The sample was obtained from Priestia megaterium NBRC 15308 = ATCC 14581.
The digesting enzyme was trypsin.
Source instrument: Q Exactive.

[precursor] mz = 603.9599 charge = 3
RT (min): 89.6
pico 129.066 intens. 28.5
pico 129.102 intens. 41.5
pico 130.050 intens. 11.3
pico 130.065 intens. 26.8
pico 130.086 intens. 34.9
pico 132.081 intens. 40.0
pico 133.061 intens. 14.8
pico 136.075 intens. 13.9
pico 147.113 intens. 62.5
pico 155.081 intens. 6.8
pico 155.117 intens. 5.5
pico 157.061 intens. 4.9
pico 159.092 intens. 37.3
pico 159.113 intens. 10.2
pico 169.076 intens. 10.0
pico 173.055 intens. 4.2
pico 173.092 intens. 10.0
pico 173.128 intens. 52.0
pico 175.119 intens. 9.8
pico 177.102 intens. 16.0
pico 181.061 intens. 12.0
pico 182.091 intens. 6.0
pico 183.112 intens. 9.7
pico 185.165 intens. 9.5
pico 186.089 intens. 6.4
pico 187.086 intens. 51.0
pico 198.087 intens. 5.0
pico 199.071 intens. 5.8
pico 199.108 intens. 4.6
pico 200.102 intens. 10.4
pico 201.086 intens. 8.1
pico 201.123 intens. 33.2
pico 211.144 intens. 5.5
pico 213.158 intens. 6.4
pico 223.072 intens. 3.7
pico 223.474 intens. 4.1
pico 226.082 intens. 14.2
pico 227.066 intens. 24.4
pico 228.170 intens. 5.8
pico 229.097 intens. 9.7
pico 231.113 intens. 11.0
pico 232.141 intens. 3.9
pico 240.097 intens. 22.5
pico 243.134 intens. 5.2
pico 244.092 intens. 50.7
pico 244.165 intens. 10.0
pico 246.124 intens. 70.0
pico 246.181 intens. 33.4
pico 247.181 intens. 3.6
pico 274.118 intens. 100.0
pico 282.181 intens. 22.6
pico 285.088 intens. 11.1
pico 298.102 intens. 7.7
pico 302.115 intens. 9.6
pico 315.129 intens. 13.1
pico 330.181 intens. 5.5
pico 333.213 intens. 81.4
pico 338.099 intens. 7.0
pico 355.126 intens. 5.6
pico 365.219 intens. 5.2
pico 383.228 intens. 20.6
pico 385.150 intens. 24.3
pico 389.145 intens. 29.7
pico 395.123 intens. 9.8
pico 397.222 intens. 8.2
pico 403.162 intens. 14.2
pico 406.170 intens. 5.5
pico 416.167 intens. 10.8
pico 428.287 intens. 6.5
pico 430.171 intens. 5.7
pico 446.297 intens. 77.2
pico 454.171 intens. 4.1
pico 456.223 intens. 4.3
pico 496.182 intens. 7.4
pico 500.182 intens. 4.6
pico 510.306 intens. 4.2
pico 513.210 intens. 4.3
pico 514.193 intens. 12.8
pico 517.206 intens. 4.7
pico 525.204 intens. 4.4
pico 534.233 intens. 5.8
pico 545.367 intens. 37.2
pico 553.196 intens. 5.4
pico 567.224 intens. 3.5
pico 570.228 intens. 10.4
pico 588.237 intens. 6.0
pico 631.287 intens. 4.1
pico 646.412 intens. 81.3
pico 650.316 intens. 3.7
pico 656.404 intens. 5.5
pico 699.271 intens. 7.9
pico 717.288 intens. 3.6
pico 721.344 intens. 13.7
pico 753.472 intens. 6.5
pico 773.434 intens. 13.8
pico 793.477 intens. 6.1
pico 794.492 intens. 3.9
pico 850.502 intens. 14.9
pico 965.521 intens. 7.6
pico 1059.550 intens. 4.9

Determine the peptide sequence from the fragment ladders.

Precursor record: m/z 603.9599 | charge 3+ | neutral mass 1808.858 Da.

y series | from C-terminus | start H2O + H+ (19.018):
y1 147.113: +128.095 = K
y2 246.181: +99.068 = V
y3 333.213: +87.032 = S
y4 446.297: +113.084 = L/I
y5 545.367: +99.070 = V
y6 646.412: +101.045 = T
y7 793.477: +147.065 = F
y8 850.502: +57.025 = G
y9 965.521: +115.019 = D
Delta (MH+ - last y): 844.34 = an open gap

b ladder, starting at 1.007 for a proton, read from the N-terminus:
b2 274.118: +273.111 = a gap that may be S + W (this step gives no order)
b3 389.145: +115.027 = D
b4 517.206: +128.061 = Q
b5 588.237: +71.031 = A
b6 717.288: +129.051 = E

Across the two ladders, b 717.288 to the complement of y 965.521: 128.06 = Q

Result: (273.111 Da)DQAEQDGFTVLSVK, incomplete where a mass is shown. L is written for L/I.

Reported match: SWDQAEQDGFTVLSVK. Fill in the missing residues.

- SW: calculated 273.111, observed 273.111
Its calculated mass is 1808.858 Da, and the precursor gives 1808.858.

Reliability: confident
Fragment ions: y1 147.113 | y2 246.181 | y3 333.213 | y4 446.297 | y5 545.367 | y6 646.412 | y7 793.477 | y8 850.502 | y9 965.521 | b2 274.118 | b3 389.145 | b4 517.206 | b5 588.237 | b6 717.288 | y1-H2O 129.102 | y1-NH3 130.086 | y2-H2O 228.170 | y4-H2O 428.287 | b4-NH3 500.182 | b5-H2O 570.228 | b6-H2O 699.271 | a2 246.124 | int. DG 173.055 | int. AE-CO 173.092 | int. TV-CO 173.128 | int. TV-H2O 183.112 | int. VL-CO 185.165 | int. QA 200.102 | int. AE 201.086 | int. TV 201.123 | int. VL 213.158 | int. DQ 244.092 | int. WD 302.115 | int. DQA 315.129 | int. WDQ 430.171 | W immonium 159.092